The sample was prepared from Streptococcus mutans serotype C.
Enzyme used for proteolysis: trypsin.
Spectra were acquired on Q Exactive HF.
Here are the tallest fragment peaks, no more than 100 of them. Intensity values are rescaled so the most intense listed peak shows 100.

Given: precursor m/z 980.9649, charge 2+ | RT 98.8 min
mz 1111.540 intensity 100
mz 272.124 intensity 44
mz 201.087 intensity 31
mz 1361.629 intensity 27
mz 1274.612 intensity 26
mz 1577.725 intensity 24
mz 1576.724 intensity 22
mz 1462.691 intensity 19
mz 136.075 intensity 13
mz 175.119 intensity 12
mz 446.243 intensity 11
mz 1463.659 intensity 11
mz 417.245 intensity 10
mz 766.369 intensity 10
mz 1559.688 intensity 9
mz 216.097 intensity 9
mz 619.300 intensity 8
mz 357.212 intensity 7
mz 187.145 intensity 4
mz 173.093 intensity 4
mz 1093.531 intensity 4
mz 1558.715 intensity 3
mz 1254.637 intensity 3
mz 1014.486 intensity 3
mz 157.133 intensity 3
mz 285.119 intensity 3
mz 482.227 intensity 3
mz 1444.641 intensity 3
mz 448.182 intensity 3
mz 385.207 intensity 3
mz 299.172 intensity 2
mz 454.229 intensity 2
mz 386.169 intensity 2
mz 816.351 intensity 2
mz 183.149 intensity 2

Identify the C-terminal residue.
Arginine [R].

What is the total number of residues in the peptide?
It contains 17 residues.

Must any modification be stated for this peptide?
None to report.

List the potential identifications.
AEAINTSYPTFFSDLER (confidence 0.99)

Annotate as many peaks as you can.
1111.540 is y9, 272.124 is b3, 201.087 is b2, 1361.629 is y11, 1274.612 is y10, 1577.725 is y13 iso1, 1576.724 is y13, 1462.691 is y12, 136.075 is immonium Y, 175.119 is y1, 417.245 is y3, 766.369 is y6, 1559.688 is y13-NH3, 216.097 is internal NT, 619.300 is y5, 357.212 is a4, 173.093 is a2, 1093.531 is y9-H2O, 1558.715 is y13-H2O, 1014.486 is y8, 482.227 is b5-NH3, 385.207 is b4, 299.172 is internal AIN

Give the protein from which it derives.
3-phosphoshikimate 1-carboxyvinyltransferase (aroA, Q8DUV8), residues 407 to 423.

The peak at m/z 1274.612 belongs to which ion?
The ion y10 accounts for m/z 1274.612: the last 10 residues (YPTFFSDLER), charge 1+.

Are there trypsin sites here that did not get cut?
Missed sites: 0.